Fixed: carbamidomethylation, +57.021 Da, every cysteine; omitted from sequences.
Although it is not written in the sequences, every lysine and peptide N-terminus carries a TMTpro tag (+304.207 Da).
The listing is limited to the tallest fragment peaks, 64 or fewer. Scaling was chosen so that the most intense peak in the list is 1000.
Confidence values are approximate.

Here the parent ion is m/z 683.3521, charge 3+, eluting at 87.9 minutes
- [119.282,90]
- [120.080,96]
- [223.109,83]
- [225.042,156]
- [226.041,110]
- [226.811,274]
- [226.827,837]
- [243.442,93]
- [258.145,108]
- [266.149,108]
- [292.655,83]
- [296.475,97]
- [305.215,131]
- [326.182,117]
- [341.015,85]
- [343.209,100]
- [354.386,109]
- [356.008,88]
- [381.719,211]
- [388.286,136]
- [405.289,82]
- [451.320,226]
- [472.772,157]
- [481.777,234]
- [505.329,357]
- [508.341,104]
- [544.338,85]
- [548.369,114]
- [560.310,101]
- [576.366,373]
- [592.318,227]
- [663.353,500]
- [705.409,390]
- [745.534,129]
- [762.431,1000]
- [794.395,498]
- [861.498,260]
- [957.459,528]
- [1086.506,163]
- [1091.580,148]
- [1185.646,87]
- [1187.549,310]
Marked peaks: b5 at 762.431 | y7 at 957.459 | y5 at 663.353 | y6 at 794.395 | b4 at 705.409 | b3 at 576.366 | b2 at 505.329 | y9 at 1187.549 | b6 at 861.498 | y4 at 592.318 | y8 at 1086.506 | b8 at 1091.580 | cleaved tag at 305.215 | a3 at 548.369 | GVT internal at 258.145
Candidate sequences:
1. TVAEGVTEYMAW[Trp->Kynurenin]LNR, highly likely, 85%
Modifications: oxidation to kynurenine on W12 | Calculated mass: 2047.0369 Da | Precursor error: -1.2 ppm | Precursor neutral mass: 2047.034 Da | Residues the ladder does not order: T1-V2, W12-R15

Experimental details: Enzymatic digestion was performed using trypsin. The data come from Orbitrap Fusion Lumos.